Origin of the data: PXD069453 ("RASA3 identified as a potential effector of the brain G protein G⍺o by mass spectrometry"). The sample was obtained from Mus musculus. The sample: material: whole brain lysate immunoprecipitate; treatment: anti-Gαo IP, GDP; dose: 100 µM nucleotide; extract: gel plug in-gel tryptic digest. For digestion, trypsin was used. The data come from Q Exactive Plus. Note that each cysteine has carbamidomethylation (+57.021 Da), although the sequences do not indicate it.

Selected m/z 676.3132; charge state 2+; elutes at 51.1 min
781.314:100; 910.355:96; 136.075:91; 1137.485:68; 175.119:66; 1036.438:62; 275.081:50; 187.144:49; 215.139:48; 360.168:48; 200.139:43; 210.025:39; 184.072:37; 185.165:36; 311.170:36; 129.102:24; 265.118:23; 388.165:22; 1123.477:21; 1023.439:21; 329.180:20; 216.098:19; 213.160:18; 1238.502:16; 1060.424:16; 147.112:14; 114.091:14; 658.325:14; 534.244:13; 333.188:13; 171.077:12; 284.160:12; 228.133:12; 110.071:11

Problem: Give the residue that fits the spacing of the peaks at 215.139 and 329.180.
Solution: The gap amounts to 114.041; the matching residue is asparagine (N) at residue mass 114.043.

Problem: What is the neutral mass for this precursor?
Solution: 1350.612 Da. Working: subtract the proton mass 1.00728 from the m/z, then multiply by 2.

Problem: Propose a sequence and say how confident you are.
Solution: ITNLESCTEER, probability 0.99

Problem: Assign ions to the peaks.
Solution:
175.12 y1+
187.14 a2+
200.14 int(NL-CO)
215.14 b2+
216.10 int(TN)
228.13 int(NL)
311.17 b3-H2O+
329.18 b3+
781.31 y6+
910.36 y7+
1023.44 y8+
1137.49 y9+

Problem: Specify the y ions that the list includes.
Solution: y1, y6, y7, y8 and y9.

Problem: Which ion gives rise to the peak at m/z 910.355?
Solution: m/z 910.355, ion y7+, the last 7 residues (ESCTEER), charge 1+.